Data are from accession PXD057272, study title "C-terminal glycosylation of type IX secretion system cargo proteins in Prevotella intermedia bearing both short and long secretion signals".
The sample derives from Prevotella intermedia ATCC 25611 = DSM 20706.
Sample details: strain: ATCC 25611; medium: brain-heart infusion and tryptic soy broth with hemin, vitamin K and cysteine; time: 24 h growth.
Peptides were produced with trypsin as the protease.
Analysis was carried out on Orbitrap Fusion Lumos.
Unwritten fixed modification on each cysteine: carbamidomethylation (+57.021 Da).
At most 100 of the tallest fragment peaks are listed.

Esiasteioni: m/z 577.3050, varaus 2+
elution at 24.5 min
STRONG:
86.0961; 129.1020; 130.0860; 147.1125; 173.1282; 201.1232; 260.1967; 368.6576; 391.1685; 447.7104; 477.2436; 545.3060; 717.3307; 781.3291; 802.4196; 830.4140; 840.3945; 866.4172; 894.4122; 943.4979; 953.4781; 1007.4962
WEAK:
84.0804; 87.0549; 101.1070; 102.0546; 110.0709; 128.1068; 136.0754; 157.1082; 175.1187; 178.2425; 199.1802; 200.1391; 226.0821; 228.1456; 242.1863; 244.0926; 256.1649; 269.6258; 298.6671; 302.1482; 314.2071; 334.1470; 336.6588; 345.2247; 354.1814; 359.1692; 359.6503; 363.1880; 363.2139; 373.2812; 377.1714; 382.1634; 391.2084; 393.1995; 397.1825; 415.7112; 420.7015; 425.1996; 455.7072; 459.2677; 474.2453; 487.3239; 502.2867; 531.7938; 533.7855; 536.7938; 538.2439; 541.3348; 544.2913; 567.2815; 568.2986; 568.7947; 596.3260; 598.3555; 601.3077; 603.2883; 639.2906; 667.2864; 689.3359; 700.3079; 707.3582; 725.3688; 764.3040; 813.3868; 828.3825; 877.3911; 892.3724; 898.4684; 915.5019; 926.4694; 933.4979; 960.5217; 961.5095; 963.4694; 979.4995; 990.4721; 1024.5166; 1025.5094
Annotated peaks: y1 +K 147.1125; y2 +L 260.1967; y3 +L 373.2812; y4 +N 487.3239; y7 +YM(ox)E 926.4694; b2 +RA 228.1456; b3 +Y 391.2084; b4 +M(ox) 538.2439; b4²⁺ 269.6258; b5 +E 667.2864; b5²⁺ 334.1470; b6 +N 781.3291; b6²⁺ 391.1685; b7 +L 894.4122; b7²⁺ 447.7104; b8 +L 1007.4962; y1-H2O 129.1020; y1-NH3 130.0860; y2-H2O 242.1863; y5-H2O 598.3555; y8-CH4SO 933.4979; y8-H2O 979.4995; b4-CH4SO 474.2453; b5-CH4SO 603.2883; b6-CH4SO 717.3307; b6-NH3 764.3040; b6-H2O²⁺ 382.1634; b7-CH4SO 830.4140; b7-NH3 877.3911; b8-CH4SO 943.4979; b8-NH3 990.4721; a3 363.2139; a5 639.2906; a7 866.4172; p-CH4SO²⁺ 545.3060; p-H2O²⁺ 568.2986; p-NH3²⁺ 568.7947; internal EN-H2O 226.0821; internal EN 244.0926; K-NH3 immonium 84.0804; L/I immonium 86.0961; N immonium 87.0549; K immonium 101.1070; E immonium 102.0546; Y immonium 136.0754
ID: RAYM(ox)ENLLK
Estimated probability: 99%
Mods: oxidation on M4
Formula: C50H84N14O15S
Monoisotopic mass: 1152.5961 Da
Error: -0.6 ppm
Bond coverage: 7 of 8
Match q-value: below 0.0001
Neutral mass: 1152.595 Da
Stretches of unproven order: R1-A2